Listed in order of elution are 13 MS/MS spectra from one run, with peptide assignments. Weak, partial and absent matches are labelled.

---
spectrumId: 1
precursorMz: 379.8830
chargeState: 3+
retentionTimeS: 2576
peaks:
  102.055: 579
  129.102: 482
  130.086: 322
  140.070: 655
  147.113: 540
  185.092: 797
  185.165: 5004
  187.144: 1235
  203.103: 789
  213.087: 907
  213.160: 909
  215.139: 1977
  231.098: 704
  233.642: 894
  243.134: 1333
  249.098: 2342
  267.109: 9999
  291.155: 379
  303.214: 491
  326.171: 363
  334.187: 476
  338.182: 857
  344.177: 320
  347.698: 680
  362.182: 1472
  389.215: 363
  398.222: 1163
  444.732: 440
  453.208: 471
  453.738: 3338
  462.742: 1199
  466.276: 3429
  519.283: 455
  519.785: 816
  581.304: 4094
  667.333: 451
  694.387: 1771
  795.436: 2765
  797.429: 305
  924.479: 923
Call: VIETIDYRK isolated at M+1 (very strong, 99%)
PTMs: none
Residues whose order the peaks leave open: none
Annotation: 102.055 -> E immonium | 129.102 -> y1-H2O+ | 130.086 -> y1-NH3+ | 147.113 -> y1+ | 185.165 -> a2+ | 187.144 -> internal-TI-CO | 203.103 -> internal-ET-CO | 213.087 -> internal-ET-H2O | 213.160 -> b2+ | 215.139 -> internal-TI | 231.098 -> internal-ET | 233.642 -> y3++ | 243.134 -> internal-IE | 291.155 -> y4++ | 303.214 -> y2+ | 347.698 -> y5++ | 389.215 -> y6-H2O++ | 398.222 -> y6++ | 453.738 -> y7-H2O++ | 462.742 -> y7++ | 466.276 -> y3+ | 519.283 -> y8++ | 519.785 -> y8++ isotope | 581.304 -> y4+ | 694.387 -> y5+ | 795.436 -> y6+ | 924.479 -> y7+

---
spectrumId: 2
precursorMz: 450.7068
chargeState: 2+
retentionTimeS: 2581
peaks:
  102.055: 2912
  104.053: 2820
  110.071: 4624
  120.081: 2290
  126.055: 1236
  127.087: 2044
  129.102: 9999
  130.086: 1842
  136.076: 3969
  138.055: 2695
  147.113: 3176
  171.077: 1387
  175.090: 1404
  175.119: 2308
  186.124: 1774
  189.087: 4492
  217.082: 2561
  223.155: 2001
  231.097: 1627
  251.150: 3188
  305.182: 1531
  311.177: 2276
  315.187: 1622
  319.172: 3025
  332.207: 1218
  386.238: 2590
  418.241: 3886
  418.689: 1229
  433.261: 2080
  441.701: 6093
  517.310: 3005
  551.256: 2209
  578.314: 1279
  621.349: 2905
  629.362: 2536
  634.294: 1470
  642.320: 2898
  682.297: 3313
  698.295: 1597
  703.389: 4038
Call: EEAEHASK (very weak, 35%)
Annotation: 102.055 -> a1+ | 110.071 -> H immonium | 129.102 -> y1-H2O+ | 130.086 -> y1-NH3+ | 147.113 -> y1+ | 231.097 -> a2+ | 305.182 -> y3+ | 441.701 -> precursor-H2O++ | 642.320 -> y6+

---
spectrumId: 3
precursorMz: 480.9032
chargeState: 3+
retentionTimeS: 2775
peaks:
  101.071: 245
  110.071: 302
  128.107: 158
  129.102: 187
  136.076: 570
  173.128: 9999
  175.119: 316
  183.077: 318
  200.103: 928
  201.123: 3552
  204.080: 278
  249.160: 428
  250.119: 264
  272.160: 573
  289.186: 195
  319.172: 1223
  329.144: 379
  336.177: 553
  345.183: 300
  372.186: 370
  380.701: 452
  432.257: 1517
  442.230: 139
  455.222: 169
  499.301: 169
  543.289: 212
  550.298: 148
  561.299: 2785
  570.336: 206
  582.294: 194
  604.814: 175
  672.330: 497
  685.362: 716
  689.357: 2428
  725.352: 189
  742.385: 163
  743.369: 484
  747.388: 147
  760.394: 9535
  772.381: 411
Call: C(cam)ASVIHPEEIER isolated at M+1 (moderate, 65%)
Annotation: 110.071 -> H immonium | 175.119 -> y1+ | 204.080 -> a2+ | 455.222 -> y7++ | 561.299 -> y9++ | 604.814 -> y10++ | 772.381 -> y6+

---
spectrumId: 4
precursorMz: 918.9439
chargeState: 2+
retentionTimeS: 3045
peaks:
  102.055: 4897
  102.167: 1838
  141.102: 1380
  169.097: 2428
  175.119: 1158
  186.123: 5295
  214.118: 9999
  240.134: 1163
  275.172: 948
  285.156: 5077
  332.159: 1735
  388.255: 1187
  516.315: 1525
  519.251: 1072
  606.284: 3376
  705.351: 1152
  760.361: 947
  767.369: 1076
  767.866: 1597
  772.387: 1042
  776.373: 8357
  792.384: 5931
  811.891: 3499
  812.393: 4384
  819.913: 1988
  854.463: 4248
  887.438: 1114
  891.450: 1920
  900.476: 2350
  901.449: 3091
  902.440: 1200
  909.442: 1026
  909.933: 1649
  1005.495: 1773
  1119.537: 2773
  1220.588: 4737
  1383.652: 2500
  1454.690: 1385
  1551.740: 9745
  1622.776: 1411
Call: NVAPAYTNNVSVSGGTER isolated at M+1 (very strong, 99%)
PTMs: none
Protein match: TonB-dependent receptor (DWX27_06675, A0AAQ0RTM9)
Residues whose order the peaks leave open: N1-V2, G14-E17
Annotation: 102.055 -> E immonium | 141.102 -> internal-AP-CO | 169.097 -> internal-AP | 175.119 -> y1+ | 186.123 -> a2+ | 214.118 -> b2+ | 240.134 -> internal-APA | 285.156 -> b3+ | 332.159 -> internal-PAY | 519.251 -> y5+ | 606.284 -> y6+ | 705.351 -> y7+ | 767.369 -> y15-H2O++ | 767.866 -> y15-NH3++ | 776.373 -> y15++ | 792.384 -> y8+ | 811.891 -> y16++ | 812.393 -> y16++ isotope | 891.450 -> y9+ | 909.442 -> precursor-H2O++ | 909.933 -> precursor-NH3++ | 1005.495 -> y10+ | 1119.537 -> y11+ | 1220.588 -> y12+ | 1383.652 -> y13+ | 1454.690 -> y14+ | 1551.740 -> y15+ | 1622.776 -> y16+

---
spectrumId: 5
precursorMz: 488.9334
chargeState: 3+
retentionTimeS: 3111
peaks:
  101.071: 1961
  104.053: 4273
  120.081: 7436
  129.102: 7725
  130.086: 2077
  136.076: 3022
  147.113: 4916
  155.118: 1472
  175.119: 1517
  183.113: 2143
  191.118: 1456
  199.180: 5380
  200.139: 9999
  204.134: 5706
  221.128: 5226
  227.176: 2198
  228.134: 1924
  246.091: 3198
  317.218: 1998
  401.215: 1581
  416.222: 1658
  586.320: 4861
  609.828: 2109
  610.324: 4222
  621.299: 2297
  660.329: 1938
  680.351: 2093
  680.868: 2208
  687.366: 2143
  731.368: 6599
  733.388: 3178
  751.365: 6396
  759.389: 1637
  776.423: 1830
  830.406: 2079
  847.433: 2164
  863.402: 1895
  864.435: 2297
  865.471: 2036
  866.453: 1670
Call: NLQDKGYTNLIGK isolated at M+1 (strong, 90%)
PTMs: none
Protein match: GDP-L-fucose synthase (fcl, A0A6N2RPF8)
Residues whose order the peaks leave open: N1-L2, Q3-K5, G6-L10
Annotation: 101.071 -> Q immonium | 129.102 -> y1-H2O+ | 130.086 -> y1-NH3+ | 136.076 -> Y immonium | 147.113 -> y1+ | 200.139 -> a2+ | 204.134 -> y2+ | 228.134 -> b2+ | 317.218 -> y3+ | 609.828 -> y11-H2O++ | 610.324 -> y11-NH3++ | 865.471 -> y8+

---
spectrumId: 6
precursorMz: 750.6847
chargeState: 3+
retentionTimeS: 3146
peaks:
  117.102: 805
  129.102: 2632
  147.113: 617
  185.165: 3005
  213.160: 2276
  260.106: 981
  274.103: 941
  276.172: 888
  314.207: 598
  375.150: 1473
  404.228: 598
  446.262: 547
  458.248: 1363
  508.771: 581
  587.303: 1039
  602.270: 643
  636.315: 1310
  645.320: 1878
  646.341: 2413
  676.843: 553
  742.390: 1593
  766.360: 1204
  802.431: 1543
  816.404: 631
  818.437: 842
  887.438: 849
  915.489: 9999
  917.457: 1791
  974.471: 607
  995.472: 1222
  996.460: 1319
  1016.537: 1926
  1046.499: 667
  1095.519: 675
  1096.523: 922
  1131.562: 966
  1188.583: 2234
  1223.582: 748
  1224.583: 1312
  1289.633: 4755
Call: VC(cam)ADRITASNDEDGVAEAVEK isolated at M+1 (very strong, 99%)
PTMs: carbamidomethylation on C2
Residues whose order the peaks leave open: V1-C2, A3-R5, I6-T7, N10-D11, G14-V15, A16-E17, A18-E20
Annotation: 129.102 -> y1-H2O+ | 147.113 -> y1+ | 260.106 -> b2+ | 446.262 -> y4+ | 602.270 -> b5+ | 646.341 -> y6+ | 802.431 -> y8+ | 816.404 -> b7+ | 887.438 -> b8+ | 917.457 -> y9+ | 974.471 -> b9+ | 995.472 -> y19++ | 1046.499 -> y10+

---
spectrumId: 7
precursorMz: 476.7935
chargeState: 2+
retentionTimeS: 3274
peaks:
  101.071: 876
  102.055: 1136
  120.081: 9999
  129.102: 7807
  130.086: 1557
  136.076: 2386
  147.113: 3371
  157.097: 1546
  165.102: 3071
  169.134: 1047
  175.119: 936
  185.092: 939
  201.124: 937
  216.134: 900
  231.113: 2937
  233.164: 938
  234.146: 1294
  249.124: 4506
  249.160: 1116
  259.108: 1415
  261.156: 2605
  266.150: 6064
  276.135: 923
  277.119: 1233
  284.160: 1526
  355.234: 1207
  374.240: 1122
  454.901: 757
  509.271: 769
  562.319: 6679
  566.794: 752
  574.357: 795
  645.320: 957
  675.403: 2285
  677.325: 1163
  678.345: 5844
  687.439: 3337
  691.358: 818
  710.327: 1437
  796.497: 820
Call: S(-h2o)PVILQVSK (weak, 60%)
Annotation: 101.071 -> Q immonium | 129.102 -> y1-H2O+ | 130.086 -> y1-NH3+ | 147.113 -> y1+ | 216.134 -> y2-H2O+ | 234.146 -> y2+ | 266.150 -> b3+ | 574.357 -> y5+ | 687.439 -> y6+

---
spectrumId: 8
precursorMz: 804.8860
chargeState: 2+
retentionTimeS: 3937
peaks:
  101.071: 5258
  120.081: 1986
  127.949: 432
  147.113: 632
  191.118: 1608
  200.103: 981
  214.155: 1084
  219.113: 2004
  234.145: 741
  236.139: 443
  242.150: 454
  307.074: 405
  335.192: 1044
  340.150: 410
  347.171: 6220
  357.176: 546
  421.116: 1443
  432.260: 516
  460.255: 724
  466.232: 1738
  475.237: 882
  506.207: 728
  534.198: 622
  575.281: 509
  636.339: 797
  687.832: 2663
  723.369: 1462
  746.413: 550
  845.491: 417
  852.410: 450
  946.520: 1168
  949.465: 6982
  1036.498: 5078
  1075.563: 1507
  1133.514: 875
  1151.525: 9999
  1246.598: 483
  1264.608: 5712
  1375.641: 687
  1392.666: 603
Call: C(pyrocam)YNIETVEDQKVK (weak, 40%)
Annotation: 101.071 -> Q immonium | 147.113 -> y1+ | 307.074 -> b2+ | 421.116 -> b3+ | 506.207 -> a4+ | 534.198 -> b4+ | 946.520 -> y8+ | 1075.563 -> y9+

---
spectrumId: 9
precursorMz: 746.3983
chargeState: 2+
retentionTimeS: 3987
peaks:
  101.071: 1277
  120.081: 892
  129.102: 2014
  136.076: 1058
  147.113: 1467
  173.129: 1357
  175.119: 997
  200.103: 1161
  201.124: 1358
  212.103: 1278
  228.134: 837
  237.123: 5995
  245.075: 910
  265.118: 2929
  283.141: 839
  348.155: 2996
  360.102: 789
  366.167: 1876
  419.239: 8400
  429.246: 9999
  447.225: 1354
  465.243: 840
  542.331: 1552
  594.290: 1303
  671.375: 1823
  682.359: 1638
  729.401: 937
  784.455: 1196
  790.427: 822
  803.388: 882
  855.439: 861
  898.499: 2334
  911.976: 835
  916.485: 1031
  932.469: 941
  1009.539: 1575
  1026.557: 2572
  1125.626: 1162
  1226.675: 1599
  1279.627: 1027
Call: TYTVQNLEIPNAK isolated at M+1 (very strong, 99%)
PTMs: none
Residues whose order the peaks leave open: T1-Y2, P10-A12
Annotation: 101.071 -> Q immonium | 129.102 -> y1-H2O+ | 136.076 -> Y immonium | 147.113 -> y1+ | 201.124 -> y2-NH3+ | 212.103 -> internal-PN | 228.134 -> internal-VQ | 237.123 -> a2+ | 265.118 -> b2+ | 283.141 -> internal-PNA | 348.155 -> b3-H2O+ | 366.167 -> b3+ | 429.246 -> y4+ | 447.225 -> b4-H2O+ | 542.331 -> y5+ | 671.375 -> y6+ | 784.455 -> y7+ | 803.388 -> b7-NH3+ | 898.499 -> y8+ | 1009.539 -> y9-NH3+ | 1026.557 -> y9+ | 1125.626 -> y10+ | 1226.675 -> y11+

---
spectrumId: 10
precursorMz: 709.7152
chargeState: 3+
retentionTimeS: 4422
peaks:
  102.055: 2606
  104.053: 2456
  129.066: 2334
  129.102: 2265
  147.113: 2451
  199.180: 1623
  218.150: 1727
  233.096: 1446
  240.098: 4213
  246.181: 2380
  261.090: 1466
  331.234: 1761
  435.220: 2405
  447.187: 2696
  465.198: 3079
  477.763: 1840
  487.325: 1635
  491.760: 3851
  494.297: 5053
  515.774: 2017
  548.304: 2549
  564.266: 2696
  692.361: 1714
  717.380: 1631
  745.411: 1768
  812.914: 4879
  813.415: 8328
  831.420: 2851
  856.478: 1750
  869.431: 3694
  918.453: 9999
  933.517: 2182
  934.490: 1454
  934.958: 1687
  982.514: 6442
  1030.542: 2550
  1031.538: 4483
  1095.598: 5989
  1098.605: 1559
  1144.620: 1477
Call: MENQRPLILISNDDGVIAK isolated at M+1 (very strong, 99%)
PTMs: none
Protein match: 5'-nucleotidase SurE (surE, A0A3E4KSM7)
Residues whose order the peaks leave open: M1-E2, N3-L7, G15-V16
Annotation: 102.055 -> E immonium | 104.053 -> M immonium | 129.102 -> y1-H2O+ | 147.113 -> y1+ | 218.150 -> y2+ | 233.096 -> a2+ | 261.090 -> b2+ | 331.234 -> y3+ | 435.220 -> b7++ | 487.325 -> y5+ | 491.760 -> b8++ | 548.304 -> b9++ | 717.380 -> y7+ | 813.415 -> y8-H2O+ | 831.420 -> y8+ | 869.431 -> b7+ | 918.453 -> y9+ | 982.514 -> b8+ | 1031.538 -> y10+ | 1095.598 -> b9+ | 1144.620 -> y11+

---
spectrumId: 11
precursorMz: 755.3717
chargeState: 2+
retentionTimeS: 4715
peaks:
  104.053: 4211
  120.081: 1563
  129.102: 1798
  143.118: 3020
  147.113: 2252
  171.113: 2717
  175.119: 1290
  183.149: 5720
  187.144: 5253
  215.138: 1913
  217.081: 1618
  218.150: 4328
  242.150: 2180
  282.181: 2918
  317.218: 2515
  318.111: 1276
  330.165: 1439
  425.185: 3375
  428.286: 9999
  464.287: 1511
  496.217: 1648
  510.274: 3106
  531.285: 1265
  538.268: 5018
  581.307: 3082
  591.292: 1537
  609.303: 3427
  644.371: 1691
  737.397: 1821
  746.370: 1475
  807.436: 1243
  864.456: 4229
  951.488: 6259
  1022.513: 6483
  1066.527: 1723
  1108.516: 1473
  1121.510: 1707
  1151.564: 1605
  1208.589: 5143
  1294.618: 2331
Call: GLMGEASGYLEQVR (strong, 90%)
PTMs: none
Residues whose order the peaks leave open: G1-L2, E5-A6, E11-V13
Annotation: 104.053 -> M immonium | 143.118 -> a2+ | 171.113 -> b2+ | 175.119 -> y1+ | 318.111 -> internal-MGE | 531.285 -> y4+ | 644.371 -> y5+ | 746.370 -> precursor-H2O++ | 807.436 -> y6+ | 864.456 -> y7+ | 951.488 -> y8+ | 1151.564 -> y10+ | 1208.589 -> y11+

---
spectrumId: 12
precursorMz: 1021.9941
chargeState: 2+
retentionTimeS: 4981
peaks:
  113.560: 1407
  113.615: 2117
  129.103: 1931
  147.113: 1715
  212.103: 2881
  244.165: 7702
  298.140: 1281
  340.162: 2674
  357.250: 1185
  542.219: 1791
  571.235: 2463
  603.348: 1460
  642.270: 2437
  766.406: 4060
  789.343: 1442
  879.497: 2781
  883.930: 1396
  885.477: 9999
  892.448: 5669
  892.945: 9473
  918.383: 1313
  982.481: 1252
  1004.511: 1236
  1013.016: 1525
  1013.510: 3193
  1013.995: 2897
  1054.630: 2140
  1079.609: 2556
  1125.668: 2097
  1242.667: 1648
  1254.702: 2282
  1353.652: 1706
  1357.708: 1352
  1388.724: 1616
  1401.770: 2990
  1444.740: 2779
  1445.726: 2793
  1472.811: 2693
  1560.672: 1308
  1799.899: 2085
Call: EEPNQSDYSIIYNTLQK isolated at M+1 (very strong, 98%)
PTMs: none
Protein match: DNA-directed RNA polymerase subunit beta (rpoB, A0A4Q5HJ40)
Residues whose order the peaks leave open: P3-Q5, S9-I10, N13-Q16
Annotation: 129.103 -> y1-H2O+ | 147.113 -> y1+ | 340.162 -> internal-PNQ | 542.219 -> internal-PNQSD | 603.348 -> y5+ | 766.406 -> y6+ | 879.497 -> y7+ | 883.930 -> y15-NH3++ | 892.448 -> y15++ | 892.945 -> y15++ isotope | 1079.609 -> y9+ | 1242.667 -> y10+ | 1357.708 -> y11+ | 1444.740 -> y12+

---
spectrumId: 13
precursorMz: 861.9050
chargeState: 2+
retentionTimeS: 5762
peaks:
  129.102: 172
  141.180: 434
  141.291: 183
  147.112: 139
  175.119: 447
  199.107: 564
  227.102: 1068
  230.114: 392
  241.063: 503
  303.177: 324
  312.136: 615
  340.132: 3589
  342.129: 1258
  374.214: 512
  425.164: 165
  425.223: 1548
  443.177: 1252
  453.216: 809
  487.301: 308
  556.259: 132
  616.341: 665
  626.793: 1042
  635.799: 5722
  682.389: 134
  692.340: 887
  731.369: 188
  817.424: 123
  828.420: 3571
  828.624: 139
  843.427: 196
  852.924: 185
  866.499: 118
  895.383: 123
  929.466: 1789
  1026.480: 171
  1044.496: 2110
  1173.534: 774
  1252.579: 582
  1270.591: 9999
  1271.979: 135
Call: C(pyrocam)PVLPEDTPDELAQR (moderate, 75%)
Annotation: 175.119 -> y1+ | 199.107 -> internal-TP | 227.102 -> internal-PE | 241.063 -> b2+ | 303.177 -> y2+ | 312.136 -> a3+ | 340.132 -> b3+ | 342.129 -> internal-PED | 374.214 -> y3+ | 425.223 -> a4+ | 443.177 -> internal-PEDT | 453.216 -> b4+ | 487.301 -> y4+ | 616.341 -> y5+ | 626.793 -> y11-H2O++ | 635.799 -> y11++ | 692.340 -> y12++ | 731.369 -> y6+ | 828.420 -> y7+ | 895.383 -> b8+ | 929.466 -> y8+ | 1026.480 -> y9-H2O+ | 1044.496 -> y9+ | 1173.534 -> y10+ | 1252.579 -> y11-H2O+ | 1270.591 -> y11+

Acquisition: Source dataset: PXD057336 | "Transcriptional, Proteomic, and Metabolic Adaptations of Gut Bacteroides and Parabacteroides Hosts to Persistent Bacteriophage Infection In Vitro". Peptides were generated by digestion with trypsin. Instrument and fragmentation method: Orbitrap Exploris 480, HCD.